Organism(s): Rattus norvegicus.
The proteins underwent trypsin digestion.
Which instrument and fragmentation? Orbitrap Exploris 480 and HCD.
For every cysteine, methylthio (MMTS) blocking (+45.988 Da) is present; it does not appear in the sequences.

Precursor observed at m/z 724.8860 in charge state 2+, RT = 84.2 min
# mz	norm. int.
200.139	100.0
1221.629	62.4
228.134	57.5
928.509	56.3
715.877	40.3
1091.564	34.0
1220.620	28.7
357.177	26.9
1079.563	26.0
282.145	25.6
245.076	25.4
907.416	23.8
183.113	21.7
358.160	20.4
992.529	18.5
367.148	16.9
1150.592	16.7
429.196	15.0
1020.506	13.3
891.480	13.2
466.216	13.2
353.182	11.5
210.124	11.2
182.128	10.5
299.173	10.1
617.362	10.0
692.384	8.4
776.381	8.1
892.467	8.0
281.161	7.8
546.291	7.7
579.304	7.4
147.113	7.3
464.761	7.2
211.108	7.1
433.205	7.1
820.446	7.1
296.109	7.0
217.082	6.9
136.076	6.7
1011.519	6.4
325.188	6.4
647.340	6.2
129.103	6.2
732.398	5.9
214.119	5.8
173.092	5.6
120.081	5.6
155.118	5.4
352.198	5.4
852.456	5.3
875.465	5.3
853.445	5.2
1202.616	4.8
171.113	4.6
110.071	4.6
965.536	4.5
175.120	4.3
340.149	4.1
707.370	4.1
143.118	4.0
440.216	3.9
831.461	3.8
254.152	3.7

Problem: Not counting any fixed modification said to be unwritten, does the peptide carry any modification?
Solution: No, none.

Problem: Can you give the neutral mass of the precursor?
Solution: 1447.757 Da, where the mass equals 2 times (m/z − 1.00728).

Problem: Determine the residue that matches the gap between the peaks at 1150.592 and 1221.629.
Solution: The distance between the peaks is 71.037, which fits the residue mass of alanine (A), 71.037.

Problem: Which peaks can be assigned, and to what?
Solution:
  147.113 y1 +K
  296.109 y2 +C
  367.148 y3 +A
  466.216 y4 +V
  579.304 y5 +L
  692.384 y6 +L
  820.446 y7 +Q
  891.480 y8 +A
  992.529 y9 +T
  1079.563 y10 +S
  1150.592 y11 +A
  1221.629 y12 +A
  228.134 b2 +QV
  299.173 b3 +A
  129.103 y1-H2O
  210.124 b2-H2O
  211.108 b2-NH3
  281.161 b3-H2O
  282.145 b3-NH3
  352.198 b4-H2O
  353.182 b4-NH3
  440.216 b5-NH3
  852.456 b9-H2O
  853.445 b9-NH3
  965.536 b10-H2O
  200.139 a2
  715.877 precursor-H2O^2
  143.118 int(VA-CO)
  171.113 int(VA)
  173.092 int(TA)

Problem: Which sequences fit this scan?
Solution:
1) QVAASTAQLLVACK (confidence 99%)